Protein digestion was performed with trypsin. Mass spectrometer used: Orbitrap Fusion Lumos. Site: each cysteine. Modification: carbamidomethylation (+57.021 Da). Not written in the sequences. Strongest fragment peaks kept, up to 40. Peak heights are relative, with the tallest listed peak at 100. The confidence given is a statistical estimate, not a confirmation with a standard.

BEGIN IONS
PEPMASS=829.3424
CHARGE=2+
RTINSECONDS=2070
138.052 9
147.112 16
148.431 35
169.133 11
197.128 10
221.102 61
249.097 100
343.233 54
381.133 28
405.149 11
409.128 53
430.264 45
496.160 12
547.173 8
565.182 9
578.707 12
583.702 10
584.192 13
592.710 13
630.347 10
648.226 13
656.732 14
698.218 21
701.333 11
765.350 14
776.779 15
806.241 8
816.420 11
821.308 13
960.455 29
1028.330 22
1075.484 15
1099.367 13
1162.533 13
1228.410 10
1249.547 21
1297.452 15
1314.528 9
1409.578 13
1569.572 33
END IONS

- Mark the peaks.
  y1 147.112
y3 343.233
y4 430.264
y6 630.347
y10 960.455
y11 1075.484
y13 1249.547
y14 1409.578
b2 249.097
b3 409.128
b4 496.160
b6 698.218
b10 1028.330
b11 1099.367
b12 1228.410
b5-H2O 565.182
a2 221.102
a3 381.133
internal PV-CO 169.133
internal PV 197.128

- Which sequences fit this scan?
  (pyro)-QHCSSDGSGEAESPVK - 99%

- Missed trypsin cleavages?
  Missed sites: 0.

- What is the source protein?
  Thioredoxin domain-containing protein (g.24038, A0A1B6GKS1, Cuerna arida), residues 103 to 118.